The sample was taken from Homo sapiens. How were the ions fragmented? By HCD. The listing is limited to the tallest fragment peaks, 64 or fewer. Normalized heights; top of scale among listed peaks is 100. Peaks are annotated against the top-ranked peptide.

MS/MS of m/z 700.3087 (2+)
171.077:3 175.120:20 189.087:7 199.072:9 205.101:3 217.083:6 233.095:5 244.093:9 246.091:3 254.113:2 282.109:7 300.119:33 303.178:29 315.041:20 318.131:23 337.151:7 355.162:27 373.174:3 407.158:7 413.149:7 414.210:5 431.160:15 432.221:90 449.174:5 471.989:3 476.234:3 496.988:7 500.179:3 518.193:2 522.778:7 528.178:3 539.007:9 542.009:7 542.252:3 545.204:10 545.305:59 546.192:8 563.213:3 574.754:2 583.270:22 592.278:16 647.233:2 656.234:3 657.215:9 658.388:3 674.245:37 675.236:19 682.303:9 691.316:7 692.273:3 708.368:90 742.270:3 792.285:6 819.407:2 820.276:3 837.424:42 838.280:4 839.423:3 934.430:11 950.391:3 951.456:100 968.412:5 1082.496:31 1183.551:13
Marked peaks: 175.120 (y1); 303.178 (y2); 432.221 (y3); 545.305 (y4); 708.368 (y5); 837.424 (y6); 951.456 (y7); 476.234 (y7²⁺); 1082.496 (y8); 1183.551 (y9); 592.278 (y9²⁺); 217.083 (b2); 318.131 (b3); 449.174 (b4); 563.213 (b5); 968.412 (b8); 414.210 (y3-H2O); 819.407 (y6-H2O); 934.430 (y7-NH3); 583.270 (y9-H2O²⁺); 199.072 (b2-H2O); 300.119 (b3-H2O); 431.160 (b4-H2O); 545.204 (b5-H2O); 546.192 (b5-NH3); 674.245 (b6-H2O); 675.236 (b6-NH3); 950.391 (b8-H2O); 189.087 (a2); 691.316 (parent-H2O²⁺); 205.101 (int TM-CO); 233.095 (int TM); 244.093 (int NE); 246.091 (int MN); 407.158 (int NEY)
Peptide candidates:
#1 ESTMNEYIEQR [good]
Modified residues: none | Formula: C57H90N16O23S | Theoretical neutral mass: 1398.6085 Da | Precursor error: -4.1 ppm | Bonds covered: 9 of 10 | Neutral mass: 1398.603 Da | Residues the ladder does not order: E1-S2